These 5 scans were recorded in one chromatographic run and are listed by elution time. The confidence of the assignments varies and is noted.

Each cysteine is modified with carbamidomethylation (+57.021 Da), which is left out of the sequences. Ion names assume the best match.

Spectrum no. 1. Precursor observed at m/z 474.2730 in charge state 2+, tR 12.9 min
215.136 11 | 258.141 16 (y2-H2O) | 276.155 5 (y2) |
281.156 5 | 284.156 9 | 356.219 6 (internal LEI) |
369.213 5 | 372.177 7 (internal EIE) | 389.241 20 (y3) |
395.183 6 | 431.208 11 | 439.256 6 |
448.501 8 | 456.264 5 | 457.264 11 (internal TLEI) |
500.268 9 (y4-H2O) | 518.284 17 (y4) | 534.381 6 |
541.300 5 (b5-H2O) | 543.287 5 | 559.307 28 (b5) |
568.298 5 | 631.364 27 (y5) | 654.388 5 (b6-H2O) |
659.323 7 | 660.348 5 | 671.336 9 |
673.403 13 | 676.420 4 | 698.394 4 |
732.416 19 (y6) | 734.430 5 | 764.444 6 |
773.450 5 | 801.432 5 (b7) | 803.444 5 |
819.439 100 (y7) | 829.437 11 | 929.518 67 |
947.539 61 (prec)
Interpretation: KSTLEIEK (0.99)
Theoretical neutral mass: 946.5335 Da | Cleavages seen: 7 of 7 | Measured neutral mass: 946.531 Da

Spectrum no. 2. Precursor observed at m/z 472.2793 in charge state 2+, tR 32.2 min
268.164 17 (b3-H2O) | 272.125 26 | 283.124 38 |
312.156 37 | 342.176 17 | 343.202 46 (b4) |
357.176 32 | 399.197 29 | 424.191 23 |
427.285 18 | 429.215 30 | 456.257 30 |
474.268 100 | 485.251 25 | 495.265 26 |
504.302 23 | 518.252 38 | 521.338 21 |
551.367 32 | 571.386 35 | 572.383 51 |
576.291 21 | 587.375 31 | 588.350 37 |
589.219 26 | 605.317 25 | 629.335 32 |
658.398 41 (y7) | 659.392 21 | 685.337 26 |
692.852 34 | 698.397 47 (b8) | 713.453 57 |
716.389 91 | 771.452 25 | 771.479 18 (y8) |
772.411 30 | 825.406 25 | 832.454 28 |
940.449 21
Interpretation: TAIGLGANVK (0.55)
Measured neutral mass: 942.544 Da

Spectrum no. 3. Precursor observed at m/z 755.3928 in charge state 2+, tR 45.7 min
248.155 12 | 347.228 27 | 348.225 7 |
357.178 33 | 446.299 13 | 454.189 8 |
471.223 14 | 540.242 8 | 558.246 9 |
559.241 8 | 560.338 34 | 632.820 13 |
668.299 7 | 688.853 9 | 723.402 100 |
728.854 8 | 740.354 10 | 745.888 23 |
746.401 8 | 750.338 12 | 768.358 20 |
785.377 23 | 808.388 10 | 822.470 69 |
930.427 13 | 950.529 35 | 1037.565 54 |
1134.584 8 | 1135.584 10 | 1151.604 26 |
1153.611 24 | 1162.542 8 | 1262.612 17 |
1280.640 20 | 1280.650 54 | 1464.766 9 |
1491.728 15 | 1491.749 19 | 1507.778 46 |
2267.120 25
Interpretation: no confident match
Measured neutral mass: 1508.771 Da
Seems to contain ions of: NLENSQVYNVVTK/2 at m/z 754.39, with 347.23 y3; 357.18 b3; 446.30 y4; 471.22 b4; 560.34 y5; 723.40 y6; 785.38 b7; 822.47 y7; 950.53 y8; 1037.57 y9; 1151.60 y10; 1280.65 y11

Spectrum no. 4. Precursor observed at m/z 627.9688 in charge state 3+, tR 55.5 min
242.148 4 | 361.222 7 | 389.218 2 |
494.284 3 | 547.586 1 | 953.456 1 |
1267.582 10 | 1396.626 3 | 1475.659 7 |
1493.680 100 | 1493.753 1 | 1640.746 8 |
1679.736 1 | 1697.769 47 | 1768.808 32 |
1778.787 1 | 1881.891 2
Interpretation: no reliable match
Measured neutral mass: 1880.885 Da

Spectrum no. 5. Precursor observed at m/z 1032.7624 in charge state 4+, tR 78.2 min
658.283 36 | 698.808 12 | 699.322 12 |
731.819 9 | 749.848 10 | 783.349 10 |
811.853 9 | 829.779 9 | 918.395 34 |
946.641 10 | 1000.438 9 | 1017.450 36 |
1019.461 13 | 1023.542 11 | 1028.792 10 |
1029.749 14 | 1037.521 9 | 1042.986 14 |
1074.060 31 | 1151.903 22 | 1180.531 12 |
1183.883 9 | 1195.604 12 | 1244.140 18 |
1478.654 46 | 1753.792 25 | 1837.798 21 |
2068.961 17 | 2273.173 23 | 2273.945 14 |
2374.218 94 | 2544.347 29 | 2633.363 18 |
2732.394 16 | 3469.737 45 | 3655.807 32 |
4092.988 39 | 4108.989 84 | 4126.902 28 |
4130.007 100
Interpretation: no confident match
Measured neutral mass: 4127.020 Da
Seems to contain ions of: TGAGNAADPYVYNTTSGITQTSSINSHDWFGALINLNKK/4 at m/z 1032.51, with 658.28 b8; 918.40 b10; 1180.53 b12; 1753.79 b18; 2273.17 y20; 2374.22 y21; 2732.39 y25; 3469.74 y31; 3655.81 y33

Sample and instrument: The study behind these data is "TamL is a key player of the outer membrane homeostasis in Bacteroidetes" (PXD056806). The specimen is from Flavobacterium johnsoniae. Conditions of this sample: medium: CYE medium. The digest was prepared with trypsin. Measured on timsTOF Pro.